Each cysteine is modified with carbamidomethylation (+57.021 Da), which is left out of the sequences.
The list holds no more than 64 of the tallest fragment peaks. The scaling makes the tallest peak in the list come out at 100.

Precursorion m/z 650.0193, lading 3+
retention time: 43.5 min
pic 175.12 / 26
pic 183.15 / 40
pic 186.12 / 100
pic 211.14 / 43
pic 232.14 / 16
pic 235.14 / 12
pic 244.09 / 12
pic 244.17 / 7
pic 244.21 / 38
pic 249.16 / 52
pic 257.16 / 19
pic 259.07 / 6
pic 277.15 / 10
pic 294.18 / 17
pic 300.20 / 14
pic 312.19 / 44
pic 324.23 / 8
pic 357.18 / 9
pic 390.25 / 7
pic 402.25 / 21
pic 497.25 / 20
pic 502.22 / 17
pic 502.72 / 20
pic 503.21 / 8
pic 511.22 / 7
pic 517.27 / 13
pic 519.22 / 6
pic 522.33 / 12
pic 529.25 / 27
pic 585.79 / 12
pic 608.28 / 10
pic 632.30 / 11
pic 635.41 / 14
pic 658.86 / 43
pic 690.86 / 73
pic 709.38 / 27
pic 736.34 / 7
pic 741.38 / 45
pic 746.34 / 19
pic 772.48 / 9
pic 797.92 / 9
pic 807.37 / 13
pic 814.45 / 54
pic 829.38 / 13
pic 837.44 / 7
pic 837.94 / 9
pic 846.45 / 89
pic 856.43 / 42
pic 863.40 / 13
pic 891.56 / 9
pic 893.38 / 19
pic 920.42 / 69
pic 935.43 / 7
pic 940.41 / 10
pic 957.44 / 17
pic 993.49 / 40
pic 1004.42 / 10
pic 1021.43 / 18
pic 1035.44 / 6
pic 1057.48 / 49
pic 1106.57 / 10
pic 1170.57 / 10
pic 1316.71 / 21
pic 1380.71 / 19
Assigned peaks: 175.12: y1 +R; 402.25: y4 +GGL; 863.40: y8; 920.42: y9 +G; 1057.48: y10 +H; 529.25: y10(2+); 1170.57: y11 +L; 585.79: y11(2+); 1380.71: y13 +PL; 690.86: y13(2+); 741.38: y14(2+) +T; 797.92: y15(2+) +I; 846.45: y16(2+) +P; 257.16: b3 +AGK; 891.56: b9; 856.43: y9-64; 993.49: y10-64; 497.25: y10-64(2+); 1106.57: y11-64; 1316.71: y13-64; 658.86: y13-64(2+); 709.38: y14-64(2+); 814.45: y16-64(2+); 837.44: y16-18(2+); 837.94: y16-17(2+); 244.09: int. GGE; 294.18: int. PIT-18; 312.19: int. PIT; 324.23: int. PLL; 522.33: int. PITPL; 635.41: int. PITPLL
Top candidate: AGKPITPLLHGGEQM(+15.99)GGLR, confident
Modified residues: oxidation on M15; Precursor error: +0.0 ppm; Cleavages seen: 10 of 18; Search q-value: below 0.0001; Protein's organism: Entamoeba histolytica; Residues the ladder does not order: A1-K3, P7-L8, G12-M15, G16-L18
Likely interfering peptide: YIQM(+15.99)NDDGIGR (2+, m/z 649.30): 232.14: y2; 277.15: b2; 517.27: y5; 632.30: y6; 746.34: y7; 893.38: y8; 1021.43: y9

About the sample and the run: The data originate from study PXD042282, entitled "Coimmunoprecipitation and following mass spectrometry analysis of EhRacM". Sample organism: Entamoeba histolytica HM-1:IMSS. The sample: strain: HM-1:IMSS; material: trophozoites; genotype: empty vector (pEhEx-HA mock); treatment: DSP crosslinking; medium: BIS medium; extract: anti-HA co-immunoprecipitation eluate. The digesting enzyme was trypsin. Acquisition instrument: Orbitrap Fusion Lumos.